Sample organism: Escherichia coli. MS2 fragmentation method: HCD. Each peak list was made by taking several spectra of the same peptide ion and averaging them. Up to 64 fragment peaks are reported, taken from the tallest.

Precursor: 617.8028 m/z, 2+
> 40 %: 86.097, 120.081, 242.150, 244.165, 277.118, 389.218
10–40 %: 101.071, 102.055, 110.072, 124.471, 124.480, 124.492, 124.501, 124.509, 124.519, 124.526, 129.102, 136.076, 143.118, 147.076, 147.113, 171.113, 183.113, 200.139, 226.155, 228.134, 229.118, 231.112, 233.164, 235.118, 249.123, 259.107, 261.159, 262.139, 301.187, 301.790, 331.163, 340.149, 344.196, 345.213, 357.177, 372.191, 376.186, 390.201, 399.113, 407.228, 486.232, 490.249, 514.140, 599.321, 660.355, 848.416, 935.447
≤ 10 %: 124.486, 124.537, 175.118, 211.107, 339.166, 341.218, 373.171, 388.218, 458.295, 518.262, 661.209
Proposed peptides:
1. VAESGMGIVEDK (almost certain, 99%)
Modifications: none | Formula: C51H87N13O20S | Theoretical neutral mass: 1233.5911 Da | From protein: Bifunctional aldehyde-alcohol dehydrogenase AdhE (adhE, P0A9Q7) | Organism: Escherichia coli | Order not shown by the fragments: V1-A2, G5-M6, G7-I8, V9-E10
Assignments: Imm-L/I = 86.097, b2+ = 171.113, a2+ = 143.118, y1-H2O+ = 129.102, y1+ = 147.113, Imm-E = 102.055, y6+ = 660.355, y9+ = 935.447, y4+ = 490.249, y2+ = 262.139, y8+ = 848.416, y3-H2O+ = 373.171